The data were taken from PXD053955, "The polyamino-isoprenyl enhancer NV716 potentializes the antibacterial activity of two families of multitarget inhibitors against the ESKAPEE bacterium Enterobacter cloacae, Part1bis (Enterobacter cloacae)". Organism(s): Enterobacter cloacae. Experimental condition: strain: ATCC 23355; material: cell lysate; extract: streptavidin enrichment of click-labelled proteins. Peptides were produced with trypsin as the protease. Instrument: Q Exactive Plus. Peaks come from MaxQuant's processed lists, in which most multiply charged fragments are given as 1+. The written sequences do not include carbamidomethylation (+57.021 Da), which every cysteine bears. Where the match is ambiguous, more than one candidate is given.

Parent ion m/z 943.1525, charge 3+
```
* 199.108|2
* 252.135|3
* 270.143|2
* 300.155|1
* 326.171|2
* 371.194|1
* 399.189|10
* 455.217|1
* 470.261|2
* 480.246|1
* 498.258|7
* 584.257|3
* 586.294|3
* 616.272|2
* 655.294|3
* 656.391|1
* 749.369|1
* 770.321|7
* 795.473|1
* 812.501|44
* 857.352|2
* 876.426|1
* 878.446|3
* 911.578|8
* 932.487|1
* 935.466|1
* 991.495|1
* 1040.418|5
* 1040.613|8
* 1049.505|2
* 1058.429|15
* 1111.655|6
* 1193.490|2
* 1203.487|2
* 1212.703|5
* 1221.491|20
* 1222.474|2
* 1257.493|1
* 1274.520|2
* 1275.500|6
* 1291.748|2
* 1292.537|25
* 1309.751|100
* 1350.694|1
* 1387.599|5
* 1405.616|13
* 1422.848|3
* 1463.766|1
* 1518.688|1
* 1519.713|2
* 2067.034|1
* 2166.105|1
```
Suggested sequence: PLDEEADSSNYALIPTAEVPLTNLVR - 0.99
Explained intensity: 90%
Cleavages seen: 16 of 25
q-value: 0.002
Species: Enterobacter cloacae
Precursor neutral mass: 2826.436 Da
Assigned peaks: y7 at 812.501; y8 at 911.578; y9 at 1040.613; y10 at 1111.655; y11 at 1212.703; y12 at 1309.751; y13 at 1422.848; b3 at 326.171; b4 at 455.217; b5 at 584.257; b6 at 655.294; b7 at 770.321; b8 at 857.352; b10 at 1058.429; b11 at 1221.491; b12 at 1292.537; b13 at 1405.616; b14 at 1518.688; y7-17 at 795.473; y12-18 at 1291.748; b10-18 at 1040.418; b11-18 at 1203.487; b12-18 at 1274.520; b12-17 at 1275.500; b13-18 at 1387.599; internal PT at 199.108; internal PTA-18 at 252.135; internal PTA at 270.143; internal AEV at 300.155; internal PTAE at 399.189; internal PTAEV at 498.258